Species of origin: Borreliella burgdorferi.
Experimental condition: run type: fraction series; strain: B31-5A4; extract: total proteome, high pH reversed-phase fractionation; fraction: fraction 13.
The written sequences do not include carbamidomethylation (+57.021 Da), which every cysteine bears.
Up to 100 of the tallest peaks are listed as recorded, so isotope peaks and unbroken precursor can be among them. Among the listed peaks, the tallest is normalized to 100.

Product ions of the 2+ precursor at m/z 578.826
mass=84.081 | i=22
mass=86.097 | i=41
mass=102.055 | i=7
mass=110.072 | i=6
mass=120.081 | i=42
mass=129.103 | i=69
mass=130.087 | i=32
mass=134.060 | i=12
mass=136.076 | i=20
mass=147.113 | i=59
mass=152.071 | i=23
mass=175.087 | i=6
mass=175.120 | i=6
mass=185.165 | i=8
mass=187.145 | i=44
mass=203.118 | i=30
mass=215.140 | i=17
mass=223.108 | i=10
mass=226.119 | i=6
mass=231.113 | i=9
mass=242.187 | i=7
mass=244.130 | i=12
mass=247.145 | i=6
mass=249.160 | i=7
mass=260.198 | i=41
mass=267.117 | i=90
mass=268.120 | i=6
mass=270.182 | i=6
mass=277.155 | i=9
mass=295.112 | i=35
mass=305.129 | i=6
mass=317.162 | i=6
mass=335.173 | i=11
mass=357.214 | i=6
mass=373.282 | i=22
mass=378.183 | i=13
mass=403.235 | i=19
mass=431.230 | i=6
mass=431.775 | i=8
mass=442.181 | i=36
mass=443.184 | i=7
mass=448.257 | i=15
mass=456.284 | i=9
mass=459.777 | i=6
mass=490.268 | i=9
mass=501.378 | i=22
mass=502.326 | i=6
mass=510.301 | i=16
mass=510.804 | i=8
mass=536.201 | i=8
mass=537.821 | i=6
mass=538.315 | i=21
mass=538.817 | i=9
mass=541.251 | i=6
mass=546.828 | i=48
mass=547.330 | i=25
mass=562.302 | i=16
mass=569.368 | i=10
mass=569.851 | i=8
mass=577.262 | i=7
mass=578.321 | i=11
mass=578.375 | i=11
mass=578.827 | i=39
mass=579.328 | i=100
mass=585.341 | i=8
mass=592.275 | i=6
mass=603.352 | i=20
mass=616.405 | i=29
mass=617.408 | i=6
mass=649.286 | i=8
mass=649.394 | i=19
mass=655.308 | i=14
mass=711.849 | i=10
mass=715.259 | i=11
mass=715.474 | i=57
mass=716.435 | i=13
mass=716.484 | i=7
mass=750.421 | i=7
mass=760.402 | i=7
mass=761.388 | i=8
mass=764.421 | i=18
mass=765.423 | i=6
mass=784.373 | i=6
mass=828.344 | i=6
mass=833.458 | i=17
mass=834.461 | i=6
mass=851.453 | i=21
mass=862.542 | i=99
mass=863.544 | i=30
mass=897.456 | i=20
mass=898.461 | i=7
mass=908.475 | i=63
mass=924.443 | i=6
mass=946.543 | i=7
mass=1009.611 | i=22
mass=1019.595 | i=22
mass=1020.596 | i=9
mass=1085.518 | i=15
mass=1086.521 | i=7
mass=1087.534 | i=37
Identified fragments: K-NH3 immonium at 84.08 | L/I immonium at 86.10 | F immonium at 120.08 | y(1)-H2O+ at 129.10 | y(1)-NH3+ at 130.09 | y(1)+ at 147.11 | b(2)-CH4SO+ at 231.11 | y(2)-H2O+ at 242.19 | y(2)+ at 260.20 | a(2)+ at 267.12 | a(2)+ 13C at 268.12 | b(2)+ at 295.11 | int(DKL) at 357.21 | y(3)+ at 373.28 | b(3)-CH4SO+ at 378.18 | y(7)++ at 431.78 | b(3)+ at 442.18 | b(3)+ 13C at 443.18 | int(VDKL) at 456.28 | int(FVDK) at 490.27 | y(4)+ at 501.38 | b(4)+ at 541.25 | p-CH4SO++ at 546.83 | p-CH4SO++ 13C at 547.33 | p++ at 578.83 | b(5)-CH4SO+ at 592.28 | y(5)+ at 616.41 | y(5)+ 13C at 617.41 | y(6)+ at 715.47 | y(6)+ 13C at 716.48 | b(6)+ at 784.37 | b(7)-CH4SO+ at 833.46 | b(7)-CH4SO+ 13C at 834.46 | y(7)+ at 862.54 | y(7)+ 13C at 863.54 | b(7)+ at 897.46 | b(7)+ 13C at 898.46 | b(8)-CH4SO+ at 946.54 | y(8)+ at 1009.61
Proposed peptides:
* M[+15.9949]FFVDKLIK (confident)
Modifications: oxidation on M1; Formula: C56H89N11O13S; Calculated monoisotopic mass: 1155.6362 Da; Intensity explained: 54%; Measured neutral mass: 1155.637 Da; Order not fixed by the main ion series: none